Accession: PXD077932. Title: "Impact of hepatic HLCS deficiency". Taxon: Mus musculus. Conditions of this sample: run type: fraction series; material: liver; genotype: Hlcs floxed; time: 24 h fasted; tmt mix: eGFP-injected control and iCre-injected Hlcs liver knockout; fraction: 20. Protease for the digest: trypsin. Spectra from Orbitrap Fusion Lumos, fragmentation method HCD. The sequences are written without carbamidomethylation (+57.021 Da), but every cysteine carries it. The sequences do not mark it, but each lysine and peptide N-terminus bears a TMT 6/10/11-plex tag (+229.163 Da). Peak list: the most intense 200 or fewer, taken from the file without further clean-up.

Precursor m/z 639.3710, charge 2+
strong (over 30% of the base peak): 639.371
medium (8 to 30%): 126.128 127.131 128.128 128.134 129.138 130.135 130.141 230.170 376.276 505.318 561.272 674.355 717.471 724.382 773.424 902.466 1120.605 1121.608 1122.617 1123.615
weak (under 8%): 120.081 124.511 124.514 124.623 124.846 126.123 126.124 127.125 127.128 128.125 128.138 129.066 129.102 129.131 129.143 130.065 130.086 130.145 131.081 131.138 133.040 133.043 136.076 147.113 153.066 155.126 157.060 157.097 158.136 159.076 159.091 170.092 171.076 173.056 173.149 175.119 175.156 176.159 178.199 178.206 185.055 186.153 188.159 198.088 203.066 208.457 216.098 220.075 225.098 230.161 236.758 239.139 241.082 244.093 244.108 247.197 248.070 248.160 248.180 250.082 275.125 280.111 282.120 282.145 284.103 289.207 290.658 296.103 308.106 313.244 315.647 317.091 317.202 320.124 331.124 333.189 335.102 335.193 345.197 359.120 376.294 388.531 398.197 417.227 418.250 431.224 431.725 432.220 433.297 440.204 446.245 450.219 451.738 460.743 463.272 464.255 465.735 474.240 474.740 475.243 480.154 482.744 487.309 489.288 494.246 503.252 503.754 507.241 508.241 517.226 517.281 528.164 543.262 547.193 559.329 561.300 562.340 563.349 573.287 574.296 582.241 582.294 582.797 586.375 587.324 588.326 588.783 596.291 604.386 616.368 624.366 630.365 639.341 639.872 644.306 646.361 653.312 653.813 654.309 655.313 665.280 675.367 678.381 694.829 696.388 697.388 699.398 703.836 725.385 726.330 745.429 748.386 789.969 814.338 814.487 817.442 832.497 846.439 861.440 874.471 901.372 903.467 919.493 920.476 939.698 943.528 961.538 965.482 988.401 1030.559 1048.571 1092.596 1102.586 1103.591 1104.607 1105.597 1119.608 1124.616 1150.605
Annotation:
- 376.276: y(1)
- 505.318: y(2)
- 604.386: y(3)
- 717.471: y(4)
- 832.497: y(5)
- 961.538: y(6)
- 317.202: b(1)
- 446.245: b(2)
- 561.272: b(3)
- 674.355: b(4)
- 773.424: b(5)
- 902.466: b(6)
- 487.309: y(2)-18
- 586.375: y(3)-18
- 814.487: y(5)-18
- 943.528: y(6)-18
- 543.262: b(3)-18
- 289.207: a(1)
- 418.250: a(2)
- 646.361: a(4)
- 745.429: a(5)
- 874.471: a(6)
- 630.365: prec-18(2+)
- 639.371: prec(2+)
- 230.170: tag ion
- 126.123: reporter
- 126.124: reporter
- 126.128: reporter
- 127.125: reporter
- 127.128: reporter
- 127.131: reporter
- 128.125: reporter
- 128.128: reporter
- 128.134: reporter
- 128.138: reporter
- 129.131: reporter
- 129.138: reporter
- 129.143: reporter
- 130.135: reporter
- 130.141: reporter
- 130.145: reporter
- 131.138: reporter
- 639.872: prec(2+) iso1
- 903.467: b(6) iso1
What it could be:
1. SEDLVEK: highly likely, 90%
2. SEDIVEK: less likely, 5%
The sequence fits with Ile and with Leu.
Mods: only the fixed ones; Calculated mass: 1276.7280 Da; Precursor mass error: -0.5 ppm; Cleavages seen: 6 of 6; Measured neutral mass: 1276.727 Da